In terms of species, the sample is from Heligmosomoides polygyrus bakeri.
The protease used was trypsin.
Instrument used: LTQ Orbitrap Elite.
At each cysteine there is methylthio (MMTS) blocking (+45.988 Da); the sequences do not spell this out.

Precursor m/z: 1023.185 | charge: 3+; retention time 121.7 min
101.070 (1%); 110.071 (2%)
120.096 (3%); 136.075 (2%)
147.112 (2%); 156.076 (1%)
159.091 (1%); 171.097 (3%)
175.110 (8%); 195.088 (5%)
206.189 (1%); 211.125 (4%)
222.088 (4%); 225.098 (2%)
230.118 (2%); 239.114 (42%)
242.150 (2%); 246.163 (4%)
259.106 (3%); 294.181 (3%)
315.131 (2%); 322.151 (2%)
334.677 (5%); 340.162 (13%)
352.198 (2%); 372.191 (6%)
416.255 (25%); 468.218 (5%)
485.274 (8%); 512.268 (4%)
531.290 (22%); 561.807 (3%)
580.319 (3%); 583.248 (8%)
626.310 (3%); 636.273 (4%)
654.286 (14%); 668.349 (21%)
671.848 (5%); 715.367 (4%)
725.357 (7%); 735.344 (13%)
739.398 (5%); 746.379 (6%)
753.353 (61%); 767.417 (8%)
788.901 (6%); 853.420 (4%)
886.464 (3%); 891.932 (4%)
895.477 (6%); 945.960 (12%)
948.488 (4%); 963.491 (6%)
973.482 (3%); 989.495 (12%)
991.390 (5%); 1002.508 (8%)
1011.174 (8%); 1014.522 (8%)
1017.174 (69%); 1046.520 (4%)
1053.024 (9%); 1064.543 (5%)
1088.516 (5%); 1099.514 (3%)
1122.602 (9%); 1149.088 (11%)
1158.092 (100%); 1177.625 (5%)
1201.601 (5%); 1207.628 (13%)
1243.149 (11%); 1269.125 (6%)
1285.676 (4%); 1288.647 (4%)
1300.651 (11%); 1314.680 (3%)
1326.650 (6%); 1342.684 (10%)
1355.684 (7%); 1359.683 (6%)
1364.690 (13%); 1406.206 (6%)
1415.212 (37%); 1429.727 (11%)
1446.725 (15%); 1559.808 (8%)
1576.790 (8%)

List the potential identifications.
THTQDAVPLTLGQEFSGYVQQVHN[Deamidated]GIAR, probability 0.90

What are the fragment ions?
y5 (531.290) | y6 (668.349) | y6(2+) (334.677) | y7 (767.417) | y8 (895.477) | y9(2+) (512.268) | y10 (1122.602) | y10(2+) (561.807) | y11 (1285.676) | y12 (1342.684) | y12(2+) (671.848) | y13 (1429.727) | y13(2+) (715.367) | y14 (1576.790) | y14(2+) (788.901) | y15(2+) (853.420) | y17(2+) (945.960) | y18(2+) (1002.508) | y19(2+) (1053.024) | y21(2+) (1158.092) | y22(2+) (1207.628) | y23(2+) (1243.149) | y24(2+) (1300.651) | y25(2+) (1364.690) | y26(2+) (1415.212) | y27(3+) (989.495) | b2 (239.114) | b3 (340.162) | b4 (468.218) | b5 (583.248) | b6 (654.286) | b7 (753.353) | b9 (963.491) | b10 (1064.543) | b11 (1177.625) | b14(2+) (746.379) | b17(2+) (891.932) | b23(2+) (1269.125) | b24(2+) (1326.650) | y21-H2O(2+) (1149.088) | y25-H2O(2+) (1355.684) | y26-H2O(2+) (1406.206) | b3-H2O (322.151) | b6-H2O (636.273) | b7-H2O (735.344) | b10-H2O (1046.520) | a7 (725.357) | precursor-H2O(3+) (1017.174) | int(GIA) (242.150) | int(QDA) (315.131) | imm(Q) (101.070) | imm(H) (110.071) | imm(Y) (136.075)